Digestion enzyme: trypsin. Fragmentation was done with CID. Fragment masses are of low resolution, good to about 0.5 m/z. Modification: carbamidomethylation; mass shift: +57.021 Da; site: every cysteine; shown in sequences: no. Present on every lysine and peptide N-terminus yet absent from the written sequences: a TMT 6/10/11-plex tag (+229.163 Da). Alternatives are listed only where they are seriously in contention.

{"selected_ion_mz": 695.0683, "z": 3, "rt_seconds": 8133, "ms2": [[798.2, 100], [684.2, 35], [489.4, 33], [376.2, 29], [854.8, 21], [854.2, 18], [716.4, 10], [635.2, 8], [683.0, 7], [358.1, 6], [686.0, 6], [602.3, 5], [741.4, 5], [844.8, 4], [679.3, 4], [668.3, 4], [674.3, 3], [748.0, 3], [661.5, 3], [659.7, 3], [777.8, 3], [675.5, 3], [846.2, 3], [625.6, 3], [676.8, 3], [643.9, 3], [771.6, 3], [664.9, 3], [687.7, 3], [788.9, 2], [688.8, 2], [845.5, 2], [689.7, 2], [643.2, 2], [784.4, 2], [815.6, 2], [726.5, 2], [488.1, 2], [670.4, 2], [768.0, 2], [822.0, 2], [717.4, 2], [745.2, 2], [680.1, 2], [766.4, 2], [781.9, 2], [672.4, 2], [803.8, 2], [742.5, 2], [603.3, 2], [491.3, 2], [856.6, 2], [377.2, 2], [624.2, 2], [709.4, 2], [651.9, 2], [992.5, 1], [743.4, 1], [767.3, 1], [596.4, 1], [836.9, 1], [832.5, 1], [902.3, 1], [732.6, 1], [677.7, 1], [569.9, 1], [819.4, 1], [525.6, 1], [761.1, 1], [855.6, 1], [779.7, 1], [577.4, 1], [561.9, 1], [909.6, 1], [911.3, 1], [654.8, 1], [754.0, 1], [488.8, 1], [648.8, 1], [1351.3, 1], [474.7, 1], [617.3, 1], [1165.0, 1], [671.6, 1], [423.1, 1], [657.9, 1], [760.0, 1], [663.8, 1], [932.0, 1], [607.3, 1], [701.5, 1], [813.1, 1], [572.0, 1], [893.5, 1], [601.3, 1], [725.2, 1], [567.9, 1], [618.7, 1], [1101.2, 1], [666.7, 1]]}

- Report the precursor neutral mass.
  Neutral mass = 3 × (m/z − 1.00728) = 2082.183 Da.

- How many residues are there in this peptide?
  Residue count: 14.

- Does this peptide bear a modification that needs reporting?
  Yes. Present: oxidation on M8.

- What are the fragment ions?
  - 358.1: b(1)
- 376.2: y(1)
- 377.2: y(1) isotope
- 489.4: y(2)
- 602.3: y(3)
- 603.3: y(3) isotope
- 635.2: b(9) 2+
- 684.2: b(10) 2+
- 716.4: y(4)
- 717.4: y(4) isotope
- 741.4: b(11) 2+
- 788.9: b(12)-H2O 2+
- 798.2: b(12) 2+
- 815.6: y(5)
- 845.5: b(13)-H2O 2+
- 854.2: b(13) 2+ or y(13)-H2O 2+

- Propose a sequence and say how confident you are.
  QPPPETIM(ox)EVNLLK, high, 99%

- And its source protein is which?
  Disks large homolog 3 (DLG3, Q92796, Homo sapiens), residues 218 to 231 (not unique: other genes encoding it, 1).

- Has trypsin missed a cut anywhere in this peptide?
  Count: 0.

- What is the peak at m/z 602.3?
  m/z 602.3 corresponds to y(3), i.e. the last 3 residues (LLK), charge 1+.